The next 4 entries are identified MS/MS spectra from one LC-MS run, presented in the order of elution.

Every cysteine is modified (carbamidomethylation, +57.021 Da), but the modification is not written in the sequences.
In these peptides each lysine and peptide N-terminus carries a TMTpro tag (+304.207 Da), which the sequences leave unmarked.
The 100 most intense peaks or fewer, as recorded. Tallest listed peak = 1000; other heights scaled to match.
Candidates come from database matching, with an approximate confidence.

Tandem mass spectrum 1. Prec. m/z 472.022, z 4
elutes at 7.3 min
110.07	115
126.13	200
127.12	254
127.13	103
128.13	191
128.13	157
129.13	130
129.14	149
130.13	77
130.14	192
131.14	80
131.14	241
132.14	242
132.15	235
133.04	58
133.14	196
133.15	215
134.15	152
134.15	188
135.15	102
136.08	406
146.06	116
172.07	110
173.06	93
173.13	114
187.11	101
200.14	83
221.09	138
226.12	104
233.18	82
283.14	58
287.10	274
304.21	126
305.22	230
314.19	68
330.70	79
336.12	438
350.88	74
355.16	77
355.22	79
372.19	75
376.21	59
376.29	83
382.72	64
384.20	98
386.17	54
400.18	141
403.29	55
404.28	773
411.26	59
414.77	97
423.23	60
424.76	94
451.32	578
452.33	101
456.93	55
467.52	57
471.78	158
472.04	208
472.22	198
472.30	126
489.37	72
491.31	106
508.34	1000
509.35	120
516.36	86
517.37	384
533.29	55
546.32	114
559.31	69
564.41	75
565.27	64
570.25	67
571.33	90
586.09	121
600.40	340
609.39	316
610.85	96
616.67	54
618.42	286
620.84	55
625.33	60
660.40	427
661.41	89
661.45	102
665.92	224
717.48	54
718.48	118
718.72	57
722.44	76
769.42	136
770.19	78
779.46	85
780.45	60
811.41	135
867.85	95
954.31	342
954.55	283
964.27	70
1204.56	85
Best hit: VITVDGNICTGK
Conf.: 99%
Protein: NADH dehydrogenase [ubiquinone] 1 alpha subcomplex subunit 10, mitochondrial (NDUFA10, O95299); Position in protein: 59-70; Precursor neutral mass: 1884.059 Da
Peak assignments:
| m/z | ion |
|---|---|
| 126.13 | reporter |
| 127.12 | reporter |
| 127.13 | reporter |
| 128.13 | reporter |
| 128.13 | reporter |
| 129.13 | reporter |
| 129.14 | reporter |
| 130.13 | reporter |
| 130.14 | reporter |
| 131.14 | reporter |
| 131.14 | reporter |
| 132.14 | reporter |
| 132.15 | reporter |
| 133.04 | immonium C(cam) |
| 133.14 | reporter |
| 133.15 | reporter |
| 134.15 | reporter |
| 134.15 | reporter |
| 135.15 | reporter |
| 287.10 | DGN internal |
| 305.22 | whole tag |
| 376.21 | y4-18(2+) |
| 376.29 | a1 |
| 400.18 | DGNI internal |
| 404.28 | b1 |
| 451.32 | y1 |
| 452.33 | y1+i |
| 467.52 | p-18(4+) |
| 489.37 | a2 |
| 491.31 | y2-17 |
| 508.34 | y2 |
| 509.35 | y2+i |
| 517.37 | b2 |
| 600.40 | b3-18 |
| 609.39 | y3 |
| 618.42 | b3 |
| 625.33 | y9-18(2+) |
| 717.48 | b4 |
| 769.42 | y4 |

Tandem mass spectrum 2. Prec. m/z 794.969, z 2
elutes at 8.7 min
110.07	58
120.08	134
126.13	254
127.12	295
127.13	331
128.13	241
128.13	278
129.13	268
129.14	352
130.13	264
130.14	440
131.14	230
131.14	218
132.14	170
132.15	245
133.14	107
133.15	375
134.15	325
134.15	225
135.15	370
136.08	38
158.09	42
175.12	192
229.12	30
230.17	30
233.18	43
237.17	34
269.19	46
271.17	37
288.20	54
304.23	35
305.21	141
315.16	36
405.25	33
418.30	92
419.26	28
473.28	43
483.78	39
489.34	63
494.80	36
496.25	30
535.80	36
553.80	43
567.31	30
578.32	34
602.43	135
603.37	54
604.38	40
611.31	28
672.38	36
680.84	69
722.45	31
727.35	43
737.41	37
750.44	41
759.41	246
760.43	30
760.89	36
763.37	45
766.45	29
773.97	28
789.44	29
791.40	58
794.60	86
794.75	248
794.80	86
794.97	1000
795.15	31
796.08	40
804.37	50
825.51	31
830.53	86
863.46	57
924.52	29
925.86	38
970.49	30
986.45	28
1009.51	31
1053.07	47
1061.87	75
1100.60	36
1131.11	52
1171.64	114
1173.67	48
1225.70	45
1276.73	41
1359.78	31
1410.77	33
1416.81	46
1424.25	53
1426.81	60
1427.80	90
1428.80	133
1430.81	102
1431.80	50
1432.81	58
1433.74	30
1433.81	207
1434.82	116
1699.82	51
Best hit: LAILDSQAGQIR
Conf.: 99%
Protein: Pleckstrin homology-like domain family B member 1 (PHLDB1, Q86UU1); Position in protein: 848-859; Precursor neutral mass: 1587.923 Da
Peak assignments:
| m/z | ion |
|---|---|
| 126.13 | reporter |
| 127.12 | reporter |
| 127.13 | reporter |
| 128.13 | reporter |
| 128.13 | reporter |
| 129.13 | reporter |
| 129.14 | reporter |
| 130.13 | reporter |
| 130.14 | reporter |
| 131.14 | reporter |
| 131.14 | reporter |
| 132.14 | reporter |
| 132.15 | reporter |
| 133.14 | reporter |
| 133.15 | reporter |
| 134.15 | reporter |
| 134.15 | reporter |
| 135.15 | reporter |
| 158.09 | y1-17 |
| 175.12 | y1 |
| 271.17 | y2-17 |
| 288.20 | y2 |
| 305.21 | whole tag |
| 418.30 | b1 |
| 473.28 | y4 |
| 489.34 | b2 |
| 602.43 | b3 |
| 672.38 | y6 |
| 759.41 | y7 |
| 794.97 | p(2+) |
| 830.53 | b5 |
| 970.49 | y9-17 |
| 1100.60 | y10 |
| 1171.64 | y11 |
| 1173.67 | b9 |

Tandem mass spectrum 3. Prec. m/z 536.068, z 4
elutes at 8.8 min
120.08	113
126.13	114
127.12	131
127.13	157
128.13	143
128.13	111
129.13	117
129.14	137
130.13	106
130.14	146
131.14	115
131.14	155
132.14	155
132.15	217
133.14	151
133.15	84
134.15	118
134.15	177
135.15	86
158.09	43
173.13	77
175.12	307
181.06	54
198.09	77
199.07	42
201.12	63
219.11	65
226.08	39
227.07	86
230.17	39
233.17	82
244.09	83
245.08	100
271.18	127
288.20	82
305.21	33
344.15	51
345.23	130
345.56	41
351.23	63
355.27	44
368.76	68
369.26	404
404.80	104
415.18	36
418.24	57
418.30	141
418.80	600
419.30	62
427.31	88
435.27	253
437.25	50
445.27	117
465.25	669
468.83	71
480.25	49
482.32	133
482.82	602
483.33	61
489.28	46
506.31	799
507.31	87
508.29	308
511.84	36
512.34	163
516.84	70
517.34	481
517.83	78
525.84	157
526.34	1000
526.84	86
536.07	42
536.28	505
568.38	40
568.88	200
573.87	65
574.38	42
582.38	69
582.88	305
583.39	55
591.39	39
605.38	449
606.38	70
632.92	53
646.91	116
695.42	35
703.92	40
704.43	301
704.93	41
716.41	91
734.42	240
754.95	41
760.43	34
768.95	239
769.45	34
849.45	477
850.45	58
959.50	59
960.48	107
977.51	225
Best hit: KVQSLQDEVAFLR
Conf.: 99%
Protein: Neurofilament medium polypeptide (NEFM, P07197); Position in protein: 223-235; Precursor neutral mass: 2140.243 Da
Peak assignments:
| m/z | ion |
|---|---|
| 120.08 | immonium F |
| 126.13 | reporter |
| 127.12 | reporter |
| 127.13 | reporter |
| 128.13 | reporter |
| 128.13 | reporter |
| 129.13 | reporter |
| 129.14 | reporter |
| 130.13 | reporter |
| 130.14 | reporter |
| 131.14 | reporter |
| 131.14 | reporter |
| 132.14 | reporter |
| 132.15 | reporter |
| 133.14 | reporter |
| 133.15 | reporter |
| 134.15 | reporter |
| 134.15 | reporter |
| 135.15 | reporter |
| 158.09 | y1-17 |
| 173.13 | SL-28 internal |
| 175.12 | y1 |
| 201.12 | SL internal |
| 219.11 | AF internal |
| 227.07 | DE-18 internal |
| 244.09 | QD internal |
| 245.08 | DE internal |
| 271.18 | y2-17 |
| 288.20 | y2 |
| 305.21 | whole tag |
| 344.15 | DEV internal |
| 369.26 | b1(2+) |
| 415.18 | DEVA internal |
| 418.24 | y3-17 |
| 418.80 | b2(2+) |
| 419.30 | b2(2+)+i |
| 435.27 | y3 |
| 480.25 | y8-18(2+) |
| 482.82 | b3(2+) |
| 483.33 | b3(2+)+i |
| 489.28 | y4-17 |
| 506.31 | y4 |
| 507.31 | y4+i |
| 517.34 | b4-18(2+) |
| 526.34 | b4(2+) |
| 526.84 | b4(2+)+i |
| 536.07 | p(4+) |
| 573.87 | b5-18(2+) |
| 574.38 | b5-18(2+)+i |
| 582.88 | b5(2+) |
| 583.39 | b5(2+)+i |
| 605.38 | y5 |
| 606.38 | y5+i |
| 646.91 | b6(2+) |
| 695.42 | b7-18(2+) |
| 704.43 | b7(2+) |
| 704.93 | b7(2+)+i |
| 716.41 | y6-18 |
| 734.42 | y6 |
| 760.43 | b8-17(2+) |
| 768.95 | b8(2+) |
| 769.45 | b8(2+)+i |
| 849.45 | y7 |
| 850.45 | y7+i |
| 959.50 | y8-18 |
| 960.48 | y8-17 |
| 977.51 | y8 |

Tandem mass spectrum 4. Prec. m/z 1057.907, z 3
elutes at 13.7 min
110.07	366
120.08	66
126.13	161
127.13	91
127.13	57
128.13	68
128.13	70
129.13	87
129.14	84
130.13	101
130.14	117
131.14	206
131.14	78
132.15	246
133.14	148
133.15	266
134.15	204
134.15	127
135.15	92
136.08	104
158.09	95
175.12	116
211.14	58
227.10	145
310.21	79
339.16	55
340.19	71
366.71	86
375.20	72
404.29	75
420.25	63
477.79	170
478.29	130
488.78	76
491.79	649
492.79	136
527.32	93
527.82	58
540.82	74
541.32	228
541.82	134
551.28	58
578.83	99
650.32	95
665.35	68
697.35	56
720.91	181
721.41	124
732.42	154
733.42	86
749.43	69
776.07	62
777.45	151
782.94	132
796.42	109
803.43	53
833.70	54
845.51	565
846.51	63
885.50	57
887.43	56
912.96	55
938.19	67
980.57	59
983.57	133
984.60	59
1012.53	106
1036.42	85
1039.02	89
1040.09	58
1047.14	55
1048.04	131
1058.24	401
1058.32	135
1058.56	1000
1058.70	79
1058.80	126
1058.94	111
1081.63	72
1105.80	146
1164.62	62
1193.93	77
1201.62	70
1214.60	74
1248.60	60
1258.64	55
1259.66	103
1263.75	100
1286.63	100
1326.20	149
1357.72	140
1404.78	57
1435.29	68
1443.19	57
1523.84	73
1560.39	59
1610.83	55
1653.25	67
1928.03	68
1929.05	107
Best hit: EGQLLHVYPVLFNVGINEQQTLAER
Conf.: 99%
Protein: Inositol polyphosphate 4-phosphatase type II (INPP4B, O15327); Position in protein: 735-759; Precursor neutral mass: 3170.699 Da
Peak assignments:
| m/z | ion |
|---|---|
| 110.07 | immonium H |
| 120.08 | immonium F |
| 126.13 | reporter |
| 127.13 | reporter |
| 127.13 | reporter |
| 128.13 | reporter |
| 128.13 | reporter |
| 129.13 | reporter |
| 129.14 | reporter |
| 130.13 | reporter |
| 130.14 | reporter |
| 131.14 | reporter |
| 131.14 | reporter |
| 132.15 | reporter |
| 133.14 | reporter |
| 133.15 | reporter |
| 134.15 | reporter |
| 134.15 | reporter |
| 135.15 | reporter |
| 136.08 | immonium Y |
| 158.09 | y1-17 |
| 175.12 | y1 |
| 310.21 | PVL internal |
| 375.20 | y3 |
| 491.79 | b6(2+) |
| 541.32 | b7(2+) |
| 541.82 | b7(2+)+i |
| 720.91 | b10(2+) |
| 721.41 | b10(2+)+i |
| 732.42 | b4 |
| 733.42 | b4+i |
| 777.45 | b11(2+) |
| 845.51 | b5 |
| 846.51 | b5+i |
| 1081.63 | b7 |
| 1201.62 | y10 |
| 1258.64 | y11 |
| 1357.72 | y12 |
| 1928.03 | y17 |
| 1929.05 | y17+i |

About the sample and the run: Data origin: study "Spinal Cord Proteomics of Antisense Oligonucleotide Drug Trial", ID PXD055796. Taxonomy: Homo sapiens. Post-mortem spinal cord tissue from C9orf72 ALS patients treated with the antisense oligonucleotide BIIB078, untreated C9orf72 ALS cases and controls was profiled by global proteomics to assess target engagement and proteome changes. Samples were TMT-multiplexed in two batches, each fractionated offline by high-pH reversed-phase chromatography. Sample conditions: run type: fraction series; material: spinal cord tissue; extract: high-pH reversed-phase peptide fraction; fraction: 06. Digestion protease: trypsin. The spectra come from Orbitrap Astral, and fragmentation was by HCD.